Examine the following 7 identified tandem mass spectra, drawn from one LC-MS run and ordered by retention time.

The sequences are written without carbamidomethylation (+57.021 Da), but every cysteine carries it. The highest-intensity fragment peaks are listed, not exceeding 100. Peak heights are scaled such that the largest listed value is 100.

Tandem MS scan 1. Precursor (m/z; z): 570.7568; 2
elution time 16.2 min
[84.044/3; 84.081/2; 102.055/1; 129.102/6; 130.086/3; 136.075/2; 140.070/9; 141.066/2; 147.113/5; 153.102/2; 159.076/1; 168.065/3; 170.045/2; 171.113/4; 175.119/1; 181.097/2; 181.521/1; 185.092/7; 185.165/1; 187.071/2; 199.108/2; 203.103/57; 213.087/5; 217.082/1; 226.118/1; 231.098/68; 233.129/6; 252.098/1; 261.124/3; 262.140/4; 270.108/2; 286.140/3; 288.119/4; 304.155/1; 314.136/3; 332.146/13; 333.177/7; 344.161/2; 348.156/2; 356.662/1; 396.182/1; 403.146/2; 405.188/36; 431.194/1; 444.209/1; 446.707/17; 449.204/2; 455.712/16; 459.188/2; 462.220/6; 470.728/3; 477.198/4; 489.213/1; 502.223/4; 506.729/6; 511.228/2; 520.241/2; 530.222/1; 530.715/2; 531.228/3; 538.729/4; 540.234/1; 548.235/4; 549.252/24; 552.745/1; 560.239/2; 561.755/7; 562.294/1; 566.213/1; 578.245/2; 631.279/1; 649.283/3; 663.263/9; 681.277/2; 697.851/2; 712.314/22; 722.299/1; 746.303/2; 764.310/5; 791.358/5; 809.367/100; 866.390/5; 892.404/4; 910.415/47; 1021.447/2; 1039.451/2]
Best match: TETPYSEADK [very strong, 99%]
Cleavages seen: 9 of 9
Peaks accounted for:
84.04  Imm-E-18
84.08  Imm-K-17
102.06  Imm-E
129.10  y(1)-18
130.09  y(1)-17
136.08  Imm-Y
147.11  y(1)
159.08  int(AD-28)
171.11  int(TP-28)
181.10  int(TP-18)
187.07  int(AD)
199.11  int(TP)
203.10  a(2)
213.09  b(2)-18
217.08  int(SE)
231.10  b(2)
233.13  int(PY-28)
261.12  int(PY)
262.14  y(2)
270.11  int(SEA-18)
288.12  int(SEA)
314.14  b(3)-18
332.15  b(3)
333.18  y(3)
348.16  int(PYS)
356.66  y(6)^2
396.18  y(7)-18^2
403.15  int(SEAD)
405.19  y(7)^2
444.21  y(4)-18
446.71  y(8)-18^2
449.20  int(TPYS)
455.71  y(8)^2
462.22  y(4)
477.20  int(PYSE)
511.23  y(9)-18^2
548.24  int(PYSEA)
549.25  y(5)
561.76  p-18^2
663.26  int(PYSEAD)
712.31  y(6)
791.36  y(7)-18
809.37  y(7)
892.40  y(8)-18
910.42  y(8)
1021.45  y(9)-18
1039.45  y(9)

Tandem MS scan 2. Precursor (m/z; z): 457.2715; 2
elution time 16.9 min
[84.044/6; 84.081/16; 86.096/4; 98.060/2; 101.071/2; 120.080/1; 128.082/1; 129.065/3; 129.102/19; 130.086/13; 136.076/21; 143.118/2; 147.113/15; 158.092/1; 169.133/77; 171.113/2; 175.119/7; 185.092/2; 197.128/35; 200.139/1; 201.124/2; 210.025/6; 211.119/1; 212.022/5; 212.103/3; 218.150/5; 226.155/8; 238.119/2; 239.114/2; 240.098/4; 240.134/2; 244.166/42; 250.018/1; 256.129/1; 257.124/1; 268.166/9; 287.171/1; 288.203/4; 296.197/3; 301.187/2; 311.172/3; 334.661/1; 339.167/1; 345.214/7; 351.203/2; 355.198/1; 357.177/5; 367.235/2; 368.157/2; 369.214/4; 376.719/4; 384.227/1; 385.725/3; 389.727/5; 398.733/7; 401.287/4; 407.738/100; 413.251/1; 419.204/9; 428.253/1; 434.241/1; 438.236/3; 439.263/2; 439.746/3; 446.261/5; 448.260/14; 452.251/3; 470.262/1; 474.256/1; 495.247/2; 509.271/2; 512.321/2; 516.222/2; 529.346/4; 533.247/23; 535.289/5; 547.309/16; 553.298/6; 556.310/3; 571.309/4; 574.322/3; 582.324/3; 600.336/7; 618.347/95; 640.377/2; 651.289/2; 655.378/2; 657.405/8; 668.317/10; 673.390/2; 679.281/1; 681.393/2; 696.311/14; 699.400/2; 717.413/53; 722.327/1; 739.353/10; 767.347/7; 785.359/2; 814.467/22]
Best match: VPVATTTPK [very strong, 99%]
Cleavages seen: 8 of 8
Peaks accounted for:
84.08  Imm-K-17
129.10  y(1)-18
130.09  y(1)-17
143.12  int(VA-28)
147.11  y(1)
169.13  a(2)
171.11  int(VA)
197.13  b(2)
226.16  y(2)-18
244.17  y(2)
268.17  int(PVA)
296.20  b(3)
345.21  y(3)
367.24  b(4)
369.21  int(PVAT)
398.73  y(8)-18^2
407.74  y(8)^2
428.25  y(4)-18
446.26  y(4)
470.26  int(PVATT)
547.31  y(5)
571.31  int(PVATTT)
600.34  y(6)-18
618.35  y(6)
699.40  y(7)-18
717.41  y(7)
814.47  y(8)

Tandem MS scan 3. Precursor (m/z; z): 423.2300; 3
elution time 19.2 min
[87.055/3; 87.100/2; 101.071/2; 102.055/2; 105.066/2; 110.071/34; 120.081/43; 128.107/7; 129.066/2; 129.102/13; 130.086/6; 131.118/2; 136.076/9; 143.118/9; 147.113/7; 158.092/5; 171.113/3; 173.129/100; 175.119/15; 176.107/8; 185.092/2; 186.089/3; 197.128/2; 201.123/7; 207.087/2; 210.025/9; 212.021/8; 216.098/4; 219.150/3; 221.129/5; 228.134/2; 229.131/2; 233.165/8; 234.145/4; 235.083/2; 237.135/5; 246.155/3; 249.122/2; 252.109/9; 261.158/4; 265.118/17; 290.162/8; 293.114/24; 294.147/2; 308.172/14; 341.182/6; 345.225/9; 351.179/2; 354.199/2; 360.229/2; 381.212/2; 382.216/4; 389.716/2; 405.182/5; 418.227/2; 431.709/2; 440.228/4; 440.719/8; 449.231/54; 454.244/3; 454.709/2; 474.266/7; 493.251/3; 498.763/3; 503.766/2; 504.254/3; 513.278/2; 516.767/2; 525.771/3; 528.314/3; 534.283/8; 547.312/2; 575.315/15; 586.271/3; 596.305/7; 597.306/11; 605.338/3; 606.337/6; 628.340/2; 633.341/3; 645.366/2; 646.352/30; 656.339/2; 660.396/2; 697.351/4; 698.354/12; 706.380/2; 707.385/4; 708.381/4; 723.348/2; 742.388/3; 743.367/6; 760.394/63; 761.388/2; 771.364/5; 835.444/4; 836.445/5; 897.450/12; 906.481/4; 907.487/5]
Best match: SIAVHNATEVAR [very strong, 99%]
Cleavages seen: 10 of 11
Peaks accounted for:
87.06  Imm-N
102.06  Imm-E
110.07  Imm-H
143.12  int(AV-28)
158.09  y(1)-17
171.11  int(AV)
173.13  a(2)
175.12  y(1)
186.09  int(NA)
201.12  b(2)
229.13  y(2)-17
237.14  int(VH)
246.16  y(2)
252.11  int(HN)
308.17  int(AVH)
345.23  y(3)
351.18  int(VHN)
440.23  y(8)-18^2
440.72  y(8)-17^2
449.23  y(8)^2
474.27  y(4)
498.76  y(9)^2
525.77  y(10)-17^2
534.28  y(10)^2
575.32  y(5)
628.34  y(6)-18
646.35  y(6)
742.39  y(7)-18
743.37  y(7)-17
760.39  y(7)
897.45  y(8)

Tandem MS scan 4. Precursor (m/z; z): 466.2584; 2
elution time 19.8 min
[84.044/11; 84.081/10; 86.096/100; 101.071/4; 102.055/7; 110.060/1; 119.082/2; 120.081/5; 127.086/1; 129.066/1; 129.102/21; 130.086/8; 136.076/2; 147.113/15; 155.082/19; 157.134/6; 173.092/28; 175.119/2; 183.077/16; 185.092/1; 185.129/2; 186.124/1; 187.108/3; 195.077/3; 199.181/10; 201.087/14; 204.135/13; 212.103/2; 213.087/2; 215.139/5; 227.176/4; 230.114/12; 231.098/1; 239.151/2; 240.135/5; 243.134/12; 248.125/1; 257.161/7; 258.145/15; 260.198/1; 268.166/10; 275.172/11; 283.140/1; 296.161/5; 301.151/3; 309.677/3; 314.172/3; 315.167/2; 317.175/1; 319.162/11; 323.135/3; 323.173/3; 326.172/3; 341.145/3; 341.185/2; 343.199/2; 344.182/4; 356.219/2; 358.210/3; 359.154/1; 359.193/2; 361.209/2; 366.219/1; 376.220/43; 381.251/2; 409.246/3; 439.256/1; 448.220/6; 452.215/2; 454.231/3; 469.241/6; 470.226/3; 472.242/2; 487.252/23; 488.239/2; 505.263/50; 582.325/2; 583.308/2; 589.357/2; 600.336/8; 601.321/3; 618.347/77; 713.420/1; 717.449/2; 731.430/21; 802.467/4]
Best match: EAILETQK [very strong, 99%]
Cleavages seen: 7 of 7
Peaks accounted for:
84.04  Imm-E-18
84.08  Imm-K-17
86.10  Imm-L/I
101.07  Imm-Q
102.06  a(1)
129.10  y(1)-18
130.09  y(1)-17
147.11  y(1)
157.13  int(AI-28)
173.09  a(2)
183.08  b(2)-18
185.13  int(AI)
199.18  int(IL-28)
201.09  b(2)
212.10  int(TQ-18)
213.09  int(ET-18)
215.14  int(LE-28)
227.18  int(IL)
230.11  int(TQ)
231.10  int(ET)
243.13  int(LE)
257.16  y(2)-18
258.15  y(2)-17
275.17  y(2)
296.16  b(3)-18
309.68  y(5)^2
314.17  b(3)
326.17  int(LET-18)
341.15  int(ETQ-18)
344.18  int(LET)
356.22  int(ILE)
358.21  y(3)-18
359.15  int(ETQ)
359.19  y(3)-17
366.22  y(6)^2
376.22  y(3)
409.25  b(4)-18
472.24  int(LETQ)
487.25  y(4)-18
488.24  y(4)-17
505.26  y(4)
600.34  y(5)-18
601.32  y(5)-17
618.35  y(5)
713.42  y(6)-18
731.43  y(6)
802.47  y(7)

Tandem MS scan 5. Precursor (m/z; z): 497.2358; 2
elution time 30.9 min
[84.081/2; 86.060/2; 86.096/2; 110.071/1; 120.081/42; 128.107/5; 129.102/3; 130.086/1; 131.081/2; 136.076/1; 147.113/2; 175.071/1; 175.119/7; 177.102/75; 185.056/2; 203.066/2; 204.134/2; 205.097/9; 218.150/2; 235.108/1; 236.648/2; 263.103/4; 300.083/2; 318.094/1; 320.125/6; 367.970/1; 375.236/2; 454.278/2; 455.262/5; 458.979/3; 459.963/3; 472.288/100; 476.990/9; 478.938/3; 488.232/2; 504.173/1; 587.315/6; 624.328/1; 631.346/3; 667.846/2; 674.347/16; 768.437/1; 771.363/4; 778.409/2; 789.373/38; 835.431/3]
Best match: GFDSDPSIR [very strong, 99%]
Cleavages seen: 6 of 8
Peaks accounted for:
86.10  Imm-L/I
120.08  Imm-F
175.07  int(DS-28)
175.12  y(1)
177.10  a(2)
185.06  int(DS-18)
203.07  int(DS)
205.10  b(2)
235.11  int(FD-28)
236.65  y(4)^2
263.10  int(FD)
300.08  int(DSD-18)
318.09  int(DSD)
320.13  b(3)
375.24  y(3)
454.28  y(4)-18
455.26  y(4)-17
472.29  y(4)
488.23  p-18^2
504.17  b(5)-18
587.32  y(5)
674.35  y(6)
771.36  y(7)-18
789.37  y(7)

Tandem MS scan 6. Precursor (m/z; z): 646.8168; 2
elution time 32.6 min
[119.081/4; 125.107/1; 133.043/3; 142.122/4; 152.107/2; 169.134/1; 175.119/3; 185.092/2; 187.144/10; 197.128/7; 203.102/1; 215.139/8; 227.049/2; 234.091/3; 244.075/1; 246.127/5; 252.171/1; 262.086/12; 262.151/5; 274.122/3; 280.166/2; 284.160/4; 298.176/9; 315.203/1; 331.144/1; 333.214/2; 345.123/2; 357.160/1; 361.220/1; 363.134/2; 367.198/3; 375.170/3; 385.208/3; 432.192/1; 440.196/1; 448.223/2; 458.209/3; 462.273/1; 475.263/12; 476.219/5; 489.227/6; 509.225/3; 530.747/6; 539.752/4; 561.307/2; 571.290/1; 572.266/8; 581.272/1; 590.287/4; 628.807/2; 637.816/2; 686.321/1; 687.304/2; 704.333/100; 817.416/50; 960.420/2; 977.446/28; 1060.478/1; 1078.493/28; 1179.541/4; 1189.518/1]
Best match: LTTCLGGDNVSR [very strong, 99%]
Cleavages seen: 10 of 11
Peaks accounted for:
133.04  Imm-C(cam)
175.12  y(1)
185.09  int(TT-18)
187.14  a(2)
197.13  b(2)-18
203.10  int(TT)
215.14  b(2)
234.09  int(TC-28)
244.08  int(TC-18)
246.13  int(CL-28)
262.09  int(TC)
262.15  y(2)
274.12  int(CL)
298.18  b(3)-18
331.14  int(CLG)
345.12  int(TTC-18)
357.16  int(TCL-18)
361.22  y(3)
363.13  int(TTC)
375.17  int(TCL)
432.19  int(TCLG)
448.22  a(4)
458.21  b(4)-18
475.26  y(4)
476.22  b(4)
489.23  y(9)^2
530.75  y(10)-18^2
539.75  y(10)^2
571.29  b(5)-18
581.27  y(11)-18^2
590.29  y(5)
637.82  p-18^2
686.32  y(7)-18
687.30  y(7)-17
704.33  y(7)
817.42  y(8)
960.42  y(9)-17
977.45  y(9)
1060.48  y(10)-18
1078.49  y(10)
1179.54  y(11)

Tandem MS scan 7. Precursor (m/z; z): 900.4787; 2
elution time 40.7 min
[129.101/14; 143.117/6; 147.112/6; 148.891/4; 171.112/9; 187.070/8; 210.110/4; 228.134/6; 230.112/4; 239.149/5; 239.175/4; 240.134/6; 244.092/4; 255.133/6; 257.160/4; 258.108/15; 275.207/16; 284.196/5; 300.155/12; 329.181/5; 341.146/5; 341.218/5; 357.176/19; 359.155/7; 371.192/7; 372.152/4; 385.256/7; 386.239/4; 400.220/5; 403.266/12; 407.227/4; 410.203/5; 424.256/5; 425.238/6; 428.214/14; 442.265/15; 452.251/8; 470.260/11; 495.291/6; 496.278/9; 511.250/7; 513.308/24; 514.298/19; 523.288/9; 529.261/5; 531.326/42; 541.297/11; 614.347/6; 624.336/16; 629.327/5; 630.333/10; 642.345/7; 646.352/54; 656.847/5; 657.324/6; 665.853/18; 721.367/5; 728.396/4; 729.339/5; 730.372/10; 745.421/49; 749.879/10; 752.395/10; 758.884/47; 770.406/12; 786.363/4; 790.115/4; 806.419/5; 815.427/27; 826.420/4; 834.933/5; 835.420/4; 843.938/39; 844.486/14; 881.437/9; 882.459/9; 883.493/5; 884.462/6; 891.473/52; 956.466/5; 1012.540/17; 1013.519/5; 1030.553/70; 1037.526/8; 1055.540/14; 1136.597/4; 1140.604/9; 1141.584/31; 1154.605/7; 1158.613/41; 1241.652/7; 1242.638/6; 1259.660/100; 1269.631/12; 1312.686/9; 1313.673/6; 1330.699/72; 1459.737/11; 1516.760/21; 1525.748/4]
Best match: LGLGEATQEGVVDQQKK [very strong, 99%]
Cleavages seen: 15 of 16
Peaks accounted for:
129.10  y(1)-18
143.12  a(2)
147.11  y(1)
171.11  b(2)
187.07  int(GE)
228.13  int(GLG)
230.11  int(TQ)
244.09  int(DQ)
257.16  int(QK)
258.11  int(QE)
275.21  y(2)
284.20  b(3)
300.16  int(LGE)
341.15  int(TQE-18)
341.22  b(4)
357.18  int(GLGE)
359.16  int(TQE)
371.19  int(LGEA)
372.15  int(DQQ)
385.26  y(3)-18
386.24  y(3)-17
403.27  y(3)
442.27  a(5)
452.25  b(5)-18
470.26  b(5)
514.30  y(4)-17
523.29  b(6)-18
531.33  y(4)
541.30  b(6)
614.35  a(7)
624.34  b(7)-18
629.33  y(5)-17
630.33  y(11)^2
642.35  b(7)
646.35  y(5)
656.85  y(12)-18^2
665.85  y(12)^2
721.37  y(13)-18^2
728.40  y(6)-17
730.37  y(13)^2
745.42  y(6)
749.88  y(14)-18^2
752.40  b(8)-18
758.88  y(14)^2
770.41  b(8)
806.42  y(15)-18^2
815.43  y(15)^2
834.93  y(16)-18^2
835.42  y(16)-17^2
843.94  y(16)^2
844.49  y(7)
881.44  b(9)-18
883.49  y(8)-18
891.47  p-18^2
956.47  b(10)
1012.54  y(9)-18
1013.52  y(9)-17
1030.55  y(9)
1037.53  b(11)-18
1055.54  b(11)
1136.60  b(12)-18
1140.60  y(10)-18
1141.58  y(10)-17
1154.61  b(12)
1158.61  y(10)
1241.65  y(11)-18
1242.64  y(11)-17
1259.66  y(11)
1269.63  b(13)
1312.69  y(12)-18
1313.67  y(12)-17
1330.70  y(12)
1459.74  y(13)
1516.76  y(14)
1525.75  b(15)

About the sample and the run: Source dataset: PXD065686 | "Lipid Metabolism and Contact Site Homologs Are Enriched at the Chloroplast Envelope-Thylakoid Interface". The sample derives from Lathyrus oleraceus. The enzyme used for digestion was trypsin. Note that the instrument was Orbitrap Eclipse.